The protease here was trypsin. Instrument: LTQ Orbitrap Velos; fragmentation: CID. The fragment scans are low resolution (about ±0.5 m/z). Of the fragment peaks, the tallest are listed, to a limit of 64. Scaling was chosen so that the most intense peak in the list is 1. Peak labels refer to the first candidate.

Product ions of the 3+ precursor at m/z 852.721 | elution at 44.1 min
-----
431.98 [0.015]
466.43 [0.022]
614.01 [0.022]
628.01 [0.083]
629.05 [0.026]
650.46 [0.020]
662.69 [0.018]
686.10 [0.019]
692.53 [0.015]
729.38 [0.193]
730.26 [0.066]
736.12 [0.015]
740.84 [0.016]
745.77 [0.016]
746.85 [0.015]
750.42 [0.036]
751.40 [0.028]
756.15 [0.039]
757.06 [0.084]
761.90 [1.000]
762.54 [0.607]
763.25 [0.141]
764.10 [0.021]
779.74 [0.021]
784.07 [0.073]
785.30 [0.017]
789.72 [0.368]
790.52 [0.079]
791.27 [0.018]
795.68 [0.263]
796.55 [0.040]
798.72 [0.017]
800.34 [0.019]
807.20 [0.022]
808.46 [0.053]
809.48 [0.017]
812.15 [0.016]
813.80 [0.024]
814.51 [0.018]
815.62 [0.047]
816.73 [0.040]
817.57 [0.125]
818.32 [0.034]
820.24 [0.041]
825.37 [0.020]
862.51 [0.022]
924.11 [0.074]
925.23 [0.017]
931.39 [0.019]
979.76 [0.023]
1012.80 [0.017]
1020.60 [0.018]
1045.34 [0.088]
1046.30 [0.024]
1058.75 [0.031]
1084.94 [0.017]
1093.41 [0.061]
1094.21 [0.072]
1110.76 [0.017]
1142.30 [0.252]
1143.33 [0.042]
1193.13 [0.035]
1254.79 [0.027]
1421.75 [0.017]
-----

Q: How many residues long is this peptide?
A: 22 residues long.

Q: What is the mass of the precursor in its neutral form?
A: 2555.141 Da, obtained as 3 × (m/z − 1.00728).

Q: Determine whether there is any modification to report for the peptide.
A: Yes, report phosphorylation on S12 and phosphorylation on Y15.

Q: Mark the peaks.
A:
815.62 y7
1254.79 y10 +PVY(+79.97)
628.01 y10(2+)
817.57 y13(2+) +PDS(+79.97)
924.11 y15(2+) +GR
1045.34 y17(2+) +NQ
1142.30 y19(2+) +PP
761.90 y19(3+)
795.68 y20(3+) +T
808.46 y13-H2O(2+)
862.51 b15-H2O(2+)
729.38 y18(3+) or y19-H3PO4(3+)
789.72 y20-H2O(3+) or y20-NH3(3+)

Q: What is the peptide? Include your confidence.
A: ATTPPNQGRPDS(+79.97)PVY(+79.97)ANLQELK
Confidence: 0.95

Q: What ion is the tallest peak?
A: m/z 761.90, ion y19(3+), the last 19 residues (PPNQGRPDSPVYANLQELK), charge 3+.